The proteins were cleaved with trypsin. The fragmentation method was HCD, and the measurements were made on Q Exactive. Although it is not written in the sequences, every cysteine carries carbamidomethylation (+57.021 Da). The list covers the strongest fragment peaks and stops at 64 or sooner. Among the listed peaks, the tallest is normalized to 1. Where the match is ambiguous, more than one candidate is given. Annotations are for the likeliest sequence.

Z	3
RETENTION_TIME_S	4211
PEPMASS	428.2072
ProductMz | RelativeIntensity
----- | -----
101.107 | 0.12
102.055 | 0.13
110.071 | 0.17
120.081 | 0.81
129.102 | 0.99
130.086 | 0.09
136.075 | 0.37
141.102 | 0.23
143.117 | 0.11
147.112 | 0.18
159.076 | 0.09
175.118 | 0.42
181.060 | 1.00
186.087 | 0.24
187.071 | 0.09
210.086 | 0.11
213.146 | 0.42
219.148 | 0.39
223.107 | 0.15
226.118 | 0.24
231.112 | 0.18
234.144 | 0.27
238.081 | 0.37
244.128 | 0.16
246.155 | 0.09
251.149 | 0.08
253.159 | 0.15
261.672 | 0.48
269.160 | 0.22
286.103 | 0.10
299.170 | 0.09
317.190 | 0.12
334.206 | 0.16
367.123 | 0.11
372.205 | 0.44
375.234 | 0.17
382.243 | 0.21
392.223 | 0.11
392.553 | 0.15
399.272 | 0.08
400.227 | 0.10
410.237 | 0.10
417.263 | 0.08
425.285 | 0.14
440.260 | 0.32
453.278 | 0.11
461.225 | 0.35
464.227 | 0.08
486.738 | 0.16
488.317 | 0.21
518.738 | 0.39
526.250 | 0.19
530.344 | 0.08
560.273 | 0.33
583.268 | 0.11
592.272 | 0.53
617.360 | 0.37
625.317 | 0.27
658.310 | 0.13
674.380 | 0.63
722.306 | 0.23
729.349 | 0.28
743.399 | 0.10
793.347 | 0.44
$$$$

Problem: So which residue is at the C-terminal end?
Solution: R (arginine).

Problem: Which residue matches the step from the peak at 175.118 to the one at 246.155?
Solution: The gap equals 71.037 and corresponds to alanine (A), which has a residue mass of 71.037.

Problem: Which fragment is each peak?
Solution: 120.081 Imm-F, 592.272 y10^2, 793.347 y7, 175.118 y1, 219.148 a2, 518.738 y9^2, 461.225 y8^2, 560.273 y10-CH4SO^2, 729.349 y7-CH4SO, 722.306 y6, 486.738 y9-CH4SO^2, 658.310 y6-CH4SO, 102.055 Imm-E, 317.190 y3, 101.107 Imm-K, 583.268 y10-H2O^2, 400.227 y4-CH4SO, 246.155 y2, 464.227 y4

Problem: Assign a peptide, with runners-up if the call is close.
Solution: VFDKAEEM[+15.9949]AAR (prob. 99%)

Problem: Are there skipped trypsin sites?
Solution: Uncut after K4; total 1.

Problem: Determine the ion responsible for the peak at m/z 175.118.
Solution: The peak at m/z 175.118 is assigned to y1, which represents the last residue (R), charge 1+.

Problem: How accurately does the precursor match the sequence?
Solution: Error in ppm: -2.0 (calculated m/z 428.2081).